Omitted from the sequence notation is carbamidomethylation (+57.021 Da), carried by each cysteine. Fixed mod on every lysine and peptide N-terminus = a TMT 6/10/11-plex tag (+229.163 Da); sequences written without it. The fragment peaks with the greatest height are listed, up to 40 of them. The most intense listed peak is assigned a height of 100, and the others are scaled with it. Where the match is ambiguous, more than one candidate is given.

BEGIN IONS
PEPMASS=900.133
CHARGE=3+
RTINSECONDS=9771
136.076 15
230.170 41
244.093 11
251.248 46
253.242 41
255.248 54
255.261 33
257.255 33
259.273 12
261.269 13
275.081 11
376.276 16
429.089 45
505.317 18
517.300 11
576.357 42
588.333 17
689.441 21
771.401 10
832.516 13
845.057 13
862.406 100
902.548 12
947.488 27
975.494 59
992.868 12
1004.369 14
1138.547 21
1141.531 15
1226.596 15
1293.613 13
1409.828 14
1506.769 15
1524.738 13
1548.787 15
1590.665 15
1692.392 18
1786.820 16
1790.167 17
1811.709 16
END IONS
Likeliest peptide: WTACNIYSTQNEVAAALAEK - high
Molecular formula: C113[13C]8H190N28[15N]2O37S
Intensity explained: 40%
Backbone bonds with an ion: 10 of 19
From protein: Adenosylhomocysteinase like 1 (A0A3Q2CCV2)
Species: Cyprinodon variegatus
Precursor neutral mass: 2697.377 Da
Residues the ladder does not order: W1-T2, C4-N5, S8-V13
Identified fragments: 136.076: imm(Y), 230.170: cleaved tag, 376.276: y1, 505.317: y2, 517.300: b2, 576.357: y3, 588.333: b3, 689.441: y4, 862.406: b5, 902.548: y7, 975.494: b6, 1138.547: b7

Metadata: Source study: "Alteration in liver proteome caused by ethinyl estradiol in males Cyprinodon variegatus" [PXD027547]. Species of origin: Cyprinodon variegatus. Sample details: run type: fraction series; material: liver; sex: male; TMT mix: 5 ethinyl estradiol 100 ng/L pools and 5 solvent control (DMSO) pools; time: 7 days exposure. Enzyme used for proteolysis: trypsin. Instrument for these spectra: LTQ Orbitrap Elite.